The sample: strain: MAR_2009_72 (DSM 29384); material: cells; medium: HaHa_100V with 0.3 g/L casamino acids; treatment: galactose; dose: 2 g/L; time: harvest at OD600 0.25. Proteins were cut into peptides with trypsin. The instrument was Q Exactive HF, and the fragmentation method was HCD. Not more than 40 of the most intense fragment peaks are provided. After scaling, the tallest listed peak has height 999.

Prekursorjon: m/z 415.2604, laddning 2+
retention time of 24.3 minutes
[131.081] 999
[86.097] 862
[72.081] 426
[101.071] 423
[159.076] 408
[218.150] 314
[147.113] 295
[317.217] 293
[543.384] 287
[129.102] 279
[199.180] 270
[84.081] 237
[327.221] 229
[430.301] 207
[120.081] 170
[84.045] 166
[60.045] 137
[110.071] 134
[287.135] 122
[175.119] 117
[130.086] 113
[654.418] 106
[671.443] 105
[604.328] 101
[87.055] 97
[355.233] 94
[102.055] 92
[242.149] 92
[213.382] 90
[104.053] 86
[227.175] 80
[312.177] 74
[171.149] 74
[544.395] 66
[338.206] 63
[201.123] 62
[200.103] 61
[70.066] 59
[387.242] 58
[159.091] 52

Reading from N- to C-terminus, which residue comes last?
Lysine, K.

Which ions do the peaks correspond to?
m/z 60.045: a1
m/z 72.081: imm V
m/z 84.045: imm Q-NH3
m/z 84.081: imm K-NH3
m/z 86.097: imm L/I
m/z 101.071: imm Q
m/z 129.102: y1-H2O
m/z 130.086: y1-NH3
m/z 131.081: a2
m/z 147.113: y1
m/z 159.076: b2
m/z 199.180: int(LI-CO)
m/z 200.103: int(AQ)
m/z 201.123: y2-NH3
m/z 218.150: y2
m/z 227.175: int(LI)
m/z 242.149: int(QL)
m/z 287.135: b3
m/z 317.217: y3
m/z 355.233: int(QLI)
m/z 430.301: y4
m/z 543.384: y5
m/z 654.418: y6-NH3
m/z 671.443: y6

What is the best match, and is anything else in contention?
{"SAQLIVAK": "firm"}

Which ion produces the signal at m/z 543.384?
mz=543.384; ion=y5; description=the last 5 residues (LIVAK), charge 1+

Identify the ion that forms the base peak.
The identity of the m/z 131.081 peak is a2: the first 2 residues (SA), charge 1+, minus CO.

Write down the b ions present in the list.
b2 and b3.

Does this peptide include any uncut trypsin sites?
Zero.